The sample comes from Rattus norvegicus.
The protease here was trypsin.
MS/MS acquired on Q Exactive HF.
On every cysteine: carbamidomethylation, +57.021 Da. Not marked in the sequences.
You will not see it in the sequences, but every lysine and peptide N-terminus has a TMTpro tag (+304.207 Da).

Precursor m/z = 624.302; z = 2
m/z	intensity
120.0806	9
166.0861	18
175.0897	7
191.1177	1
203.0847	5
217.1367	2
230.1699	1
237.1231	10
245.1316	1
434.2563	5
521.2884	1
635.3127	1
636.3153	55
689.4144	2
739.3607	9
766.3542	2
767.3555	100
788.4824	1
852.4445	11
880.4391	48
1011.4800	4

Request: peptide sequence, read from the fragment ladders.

The precursor, m/z 624.302 with charge state 2+, has neutral mass 1246.589 Da.

In the b series, reading runs from the N-terminus and begins at a proton (1.007):
b1 434.2563: +433.2490 = E with the terminal +304.21
b2 521.2884: +87.0321 = S
b3 636.3153: +115.0269 = D
b4 767.3555: +131.0402 = M
b5 880.4391: +113.0836 = L/I
b6 1011.4800: +131.0409 = M
Gap between the last b ion and the whole peptide (MH+, less water): 218.11 = a gap consistent with A + F

Putting the steps together: ESDMLM<218.11>. This is not a full sequence. L = Leu or Ile.

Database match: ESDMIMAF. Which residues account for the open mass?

218.11: AF, 218.106 by calculation
Calculated mass 1246.590 Da; observed 1246.589 Da.

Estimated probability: 0.99
Annotated peaks: 120.0806 -> imm F, 166.0861 -> y1, 175.0897 -> int MA-CO, 203.0847 -> int MA, 217.1367 -> int MI-CO, 237.1231 -> y2, 245.1316 -> int MI, 434.2563 -> b1, 521.2884 -> b2, 636.3153 -> b3, 739.3607 -> a4, 767.3555 -> b4, 852.4445 -> a5, 880.4391 -> b5, 1011.4800 -> b6